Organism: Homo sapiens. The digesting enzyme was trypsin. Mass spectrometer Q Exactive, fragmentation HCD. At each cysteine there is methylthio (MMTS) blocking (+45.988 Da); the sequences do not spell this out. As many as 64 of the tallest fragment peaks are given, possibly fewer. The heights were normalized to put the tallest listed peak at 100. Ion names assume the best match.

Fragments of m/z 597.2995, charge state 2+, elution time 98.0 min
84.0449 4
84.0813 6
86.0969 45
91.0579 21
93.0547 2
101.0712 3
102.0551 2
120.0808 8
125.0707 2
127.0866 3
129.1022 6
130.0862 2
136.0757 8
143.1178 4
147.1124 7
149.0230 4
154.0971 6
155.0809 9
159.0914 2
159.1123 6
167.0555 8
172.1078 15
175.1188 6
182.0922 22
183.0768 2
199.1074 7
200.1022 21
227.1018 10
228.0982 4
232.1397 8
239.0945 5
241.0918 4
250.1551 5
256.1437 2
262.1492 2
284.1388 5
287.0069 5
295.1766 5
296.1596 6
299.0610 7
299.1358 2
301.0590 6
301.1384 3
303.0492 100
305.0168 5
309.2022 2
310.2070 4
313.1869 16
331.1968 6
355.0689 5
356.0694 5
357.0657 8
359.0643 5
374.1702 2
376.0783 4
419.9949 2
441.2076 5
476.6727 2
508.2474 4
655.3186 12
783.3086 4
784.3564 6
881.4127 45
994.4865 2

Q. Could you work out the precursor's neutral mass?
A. The calculation (m/z − 1.00728) × 2 returns 1192.584 Da.

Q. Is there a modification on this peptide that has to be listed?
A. No.

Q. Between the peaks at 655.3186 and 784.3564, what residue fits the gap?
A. The peaks are 129.0378 apart, matching glutamate (E) with residue mass 129.0426.

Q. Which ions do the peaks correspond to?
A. 175.12 = y(1) +R, 232.14 = y(2) +G, 508.25 = y(4) +FE, 655.32 = y(5) +F, 784.36 = y(6) +E, 881.41 = y(7) +P, 441.21 = y(7)^2+, 994.49 = y(8) +I, 200.10 = b(2) +QA, 313.19 = b(3) +I, 182.09 = b(2)-H2O, 183.08 = b(2)-NH3, 295.18 = b(3)-H2O, 296.16 = b(3)-NH3, 101.07 = a(1), 172.11 = a(2), 199.11 = internal-PE-CO, 227.10 = internal-PE, 374.17 = internal-PEF, 84.04 = imm E-H2O, 86.10 = imm L/I, 102.06 = imm E, 120.08 = imm F

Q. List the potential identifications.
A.
1. QAIPEFFEGR	0.99